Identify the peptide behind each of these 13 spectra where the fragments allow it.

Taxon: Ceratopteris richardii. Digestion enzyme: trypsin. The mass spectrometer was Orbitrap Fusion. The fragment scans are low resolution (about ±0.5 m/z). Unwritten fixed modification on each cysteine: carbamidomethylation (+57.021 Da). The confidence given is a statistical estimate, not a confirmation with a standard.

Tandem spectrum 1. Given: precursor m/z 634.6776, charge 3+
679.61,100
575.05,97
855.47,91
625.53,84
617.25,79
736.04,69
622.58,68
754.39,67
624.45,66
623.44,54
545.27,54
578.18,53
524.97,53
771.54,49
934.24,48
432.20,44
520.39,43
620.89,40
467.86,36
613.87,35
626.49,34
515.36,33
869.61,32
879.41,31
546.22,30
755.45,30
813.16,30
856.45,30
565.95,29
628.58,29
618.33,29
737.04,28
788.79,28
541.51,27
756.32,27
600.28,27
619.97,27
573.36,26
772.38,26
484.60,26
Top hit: FDKLEETALTYAFILK
Conf.: 65%
Competing matches: something unlisted (35%)
Observed mass: 1901.011 Da
Assigned peaks:
ion	m/z
b7++	432.20
b8++	467.86
y8++	484.60
y4 or y9++	520.39
b10-H2O++	565.95
y5-H2O	573.36
b10++	575.05
y6	754.39
y6 isotope	755.45
b14-H2O++	813.16
y7	855.47
y7 isotope	856.45

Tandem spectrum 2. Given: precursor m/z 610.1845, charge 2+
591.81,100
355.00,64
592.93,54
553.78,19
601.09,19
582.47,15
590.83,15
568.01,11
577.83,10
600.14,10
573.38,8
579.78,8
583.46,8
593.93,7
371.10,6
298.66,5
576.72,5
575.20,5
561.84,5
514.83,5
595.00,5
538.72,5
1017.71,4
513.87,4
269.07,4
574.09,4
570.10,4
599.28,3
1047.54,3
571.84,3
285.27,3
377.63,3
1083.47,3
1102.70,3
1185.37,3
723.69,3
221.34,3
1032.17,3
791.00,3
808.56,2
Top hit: unknown
Observed mass: 1218.354 Da

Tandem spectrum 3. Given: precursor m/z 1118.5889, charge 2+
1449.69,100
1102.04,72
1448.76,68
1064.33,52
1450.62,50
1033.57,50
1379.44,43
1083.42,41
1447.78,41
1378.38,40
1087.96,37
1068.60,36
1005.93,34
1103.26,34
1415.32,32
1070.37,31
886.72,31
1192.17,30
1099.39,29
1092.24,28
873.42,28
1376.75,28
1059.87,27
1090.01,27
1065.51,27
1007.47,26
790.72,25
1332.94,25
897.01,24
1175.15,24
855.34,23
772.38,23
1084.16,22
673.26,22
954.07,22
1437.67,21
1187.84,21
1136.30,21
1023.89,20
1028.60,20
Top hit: unassigned
Observed mass: 2235.163 Da

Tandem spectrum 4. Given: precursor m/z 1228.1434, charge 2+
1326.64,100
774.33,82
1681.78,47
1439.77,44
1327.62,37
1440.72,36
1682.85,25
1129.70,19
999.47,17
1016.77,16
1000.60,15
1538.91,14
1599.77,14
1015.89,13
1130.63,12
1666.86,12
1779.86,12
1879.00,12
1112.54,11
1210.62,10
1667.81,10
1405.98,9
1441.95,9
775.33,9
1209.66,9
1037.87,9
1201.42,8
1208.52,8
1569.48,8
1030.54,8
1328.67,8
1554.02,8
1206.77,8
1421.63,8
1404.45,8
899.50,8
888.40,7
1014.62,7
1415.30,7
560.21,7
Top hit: ACILIDSLEQGKLVHDCSIRK
Conf.: 90%
Backbone bonds with an ion: 3 of 20 | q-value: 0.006 | Observed mass: 2454.272 Da
Assigned peaks:
ion	m/z
y17++	999.47
y8	1014.62
y19++	1112.54

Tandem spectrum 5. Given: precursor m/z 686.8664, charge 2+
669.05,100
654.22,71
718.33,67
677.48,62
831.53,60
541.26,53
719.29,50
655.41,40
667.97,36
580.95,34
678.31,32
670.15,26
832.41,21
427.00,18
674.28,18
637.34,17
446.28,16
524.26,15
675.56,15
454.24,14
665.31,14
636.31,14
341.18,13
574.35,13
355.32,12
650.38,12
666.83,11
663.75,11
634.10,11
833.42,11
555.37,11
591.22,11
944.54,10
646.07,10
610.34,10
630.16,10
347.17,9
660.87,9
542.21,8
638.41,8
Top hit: no reliable match
Observed mass: 1371.718 Da

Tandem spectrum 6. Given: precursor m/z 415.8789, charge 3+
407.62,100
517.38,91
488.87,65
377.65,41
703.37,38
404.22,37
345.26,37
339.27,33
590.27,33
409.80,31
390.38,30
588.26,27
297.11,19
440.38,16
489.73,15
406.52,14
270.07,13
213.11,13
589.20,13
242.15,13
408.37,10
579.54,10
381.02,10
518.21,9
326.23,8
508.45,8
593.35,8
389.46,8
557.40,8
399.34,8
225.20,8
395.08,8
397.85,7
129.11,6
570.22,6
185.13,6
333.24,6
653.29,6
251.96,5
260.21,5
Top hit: DPGPTGKPYSAR
Conf.: 95%
Backbone bonds with an ion: 7 of 11 | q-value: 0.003 | Observed mass: 1244.615 Da
Assigned peaks:
ion	m/z
a2	185.13
b2	213.11
a3	242.15
b3-H2O	251.96
y7+++	260.21
b3	270.07
y5++	297.11
y9+++	326.23
y3	333.24
y10+++	345.26
y11+++	377.65
precursor-H2O+++	409.80
y8++	440.38
y9++	488.87
y10-H2O++	508.45
y10++	517.38
y5	593.35
b7	653.29

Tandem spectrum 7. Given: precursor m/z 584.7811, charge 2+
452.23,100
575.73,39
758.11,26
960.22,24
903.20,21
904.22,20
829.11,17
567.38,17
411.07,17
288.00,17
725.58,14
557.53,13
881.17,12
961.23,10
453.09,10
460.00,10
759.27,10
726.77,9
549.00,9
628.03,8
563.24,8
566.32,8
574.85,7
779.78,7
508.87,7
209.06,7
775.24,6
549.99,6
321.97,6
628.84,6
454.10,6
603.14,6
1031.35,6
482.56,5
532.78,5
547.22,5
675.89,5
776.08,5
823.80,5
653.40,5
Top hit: HAMAPGSNDLR
Conf.: 80%
Competing matches: something unlisted (20%)
Observed mass: 1167.548 Da
Assigned peaks:
ion	m/z
b2	209.06
y2	288.00
b3-H2O	321.97
b4	411.07
b6-H2O	547.22
precursor-H2O++	575.73
y7	758.11
y7 isotope	759.27
y8	829.11
b9	881.17
y9	960.22
y9 isotope	961.23
y10	1031.35

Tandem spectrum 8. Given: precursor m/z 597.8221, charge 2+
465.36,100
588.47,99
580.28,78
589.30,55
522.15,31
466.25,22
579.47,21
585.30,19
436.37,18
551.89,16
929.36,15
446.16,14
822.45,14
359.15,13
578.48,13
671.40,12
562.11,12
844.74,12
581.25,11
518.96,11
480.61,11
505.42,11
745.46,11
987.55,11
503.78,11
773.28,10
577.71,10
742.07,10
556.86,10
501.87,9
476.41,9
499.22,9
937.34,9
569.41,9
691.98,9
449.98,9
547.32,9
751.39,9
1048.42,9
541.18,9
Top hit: no confident match
Observed mass: 1193.630 Da

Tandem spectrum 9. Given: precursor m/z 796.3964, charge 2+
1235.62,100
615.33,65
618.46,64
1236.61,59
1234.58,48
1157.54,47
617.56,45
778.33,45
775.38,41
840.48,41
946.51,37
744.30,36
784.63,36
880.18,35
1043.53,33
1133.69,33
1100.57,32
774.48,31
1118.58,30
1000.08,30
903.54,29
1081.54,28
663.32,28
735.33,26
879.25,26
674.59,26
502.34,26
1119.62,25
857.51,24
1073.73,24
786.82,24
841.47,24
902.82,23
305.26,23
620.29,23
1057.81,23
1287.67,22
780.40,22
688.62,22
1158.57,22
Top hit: no peptide assigned
Observed mass: 1590.778 Da

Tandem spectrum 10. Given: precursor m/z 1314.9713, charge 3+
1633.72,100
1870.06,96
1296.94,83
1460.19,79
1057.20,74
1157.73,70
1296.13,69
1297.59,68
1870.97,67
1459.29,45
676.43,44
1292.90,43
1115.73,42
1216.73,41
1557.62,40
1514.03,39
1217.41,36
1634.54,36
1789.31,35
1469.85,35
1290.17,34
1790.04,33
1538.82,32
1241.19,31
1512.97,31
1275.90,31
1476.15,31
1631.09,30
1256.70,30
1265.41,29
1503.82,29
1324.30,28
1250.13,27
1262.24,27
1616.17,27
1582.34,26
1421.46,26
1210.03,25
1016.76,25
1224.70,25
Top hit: unknown
Observed mass: 3941.892 Da

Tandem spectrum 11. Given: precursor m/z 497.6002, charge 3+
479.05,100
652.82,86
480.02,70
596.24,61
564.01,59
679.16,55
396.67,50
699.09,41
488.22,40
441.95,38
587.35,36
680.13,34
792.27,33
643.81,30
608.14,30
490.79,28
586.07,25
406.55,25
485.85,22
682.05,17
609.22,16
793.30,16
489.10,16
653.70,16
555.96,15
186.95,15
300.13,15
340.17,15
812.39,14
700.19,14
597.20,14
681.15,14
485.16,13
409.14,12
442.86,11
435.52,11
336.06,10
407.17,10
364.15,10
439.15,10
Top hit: WLPSTNIPYSLSL
Conf.: 60%
Competing matches: something unlisted (40%)
Observed mass: 1489.779 Da
Assigned peaks:
ion	m/z
b2	300.13
b7++	406.55
y6	679.16
b6	699.09
b6 isotope	700.19
y7	792.27
y7 isotope	793.30
b7	812.39

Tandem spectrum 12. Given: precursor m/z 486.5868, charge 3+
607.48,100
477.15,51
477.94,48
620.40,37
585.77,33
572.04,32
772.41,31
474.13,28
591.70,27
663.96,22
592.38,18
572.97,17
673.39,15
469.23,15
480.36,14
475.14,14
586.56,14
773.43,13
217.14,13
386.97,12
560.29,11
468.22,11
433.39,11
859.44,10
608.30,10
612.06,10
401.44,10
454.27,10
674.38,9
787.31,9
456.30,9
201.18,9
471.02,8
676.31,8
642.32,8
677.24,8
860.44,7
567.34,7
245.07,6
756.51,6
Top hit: GNNGDNTRLDLLR
Conf.: 30%
Competing matches: something unlisted (70%)
Observed mass: 1456.739 Da
Assigned peaks:
ion	m/z
y3++	201.18
y3	401.44
b6	572.04
b11++	585.77
b12++	642.32
b7	673.39

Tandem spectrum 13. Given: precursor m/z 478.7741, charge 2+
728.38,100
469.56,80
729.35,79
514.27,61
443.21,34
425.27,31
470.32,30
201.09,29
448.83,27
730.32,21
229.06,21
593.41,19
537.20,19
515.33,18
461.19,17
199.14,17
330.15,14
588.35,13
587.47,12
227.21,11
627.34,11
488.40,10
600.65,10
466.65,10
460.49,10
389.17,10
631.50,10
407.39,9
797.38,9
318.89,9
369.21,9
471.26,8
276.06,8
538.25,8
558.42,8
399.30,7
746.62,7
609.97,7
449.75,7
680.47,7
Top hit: DITLPEIR
Conf.: 65%
Competing matches: something unlisted (35%)
Observed mass: 955.534 Da
Assigned peaks:
ion	m/z
a2	201.09
b2	229.06
b3	330.15
y3-H2O	399.30
b4-H2O	425.27
b4	443.21
precursor-H2O++	469.56
y4	514.27
y4 isotope	515.33
y5	627.34
y6	728.38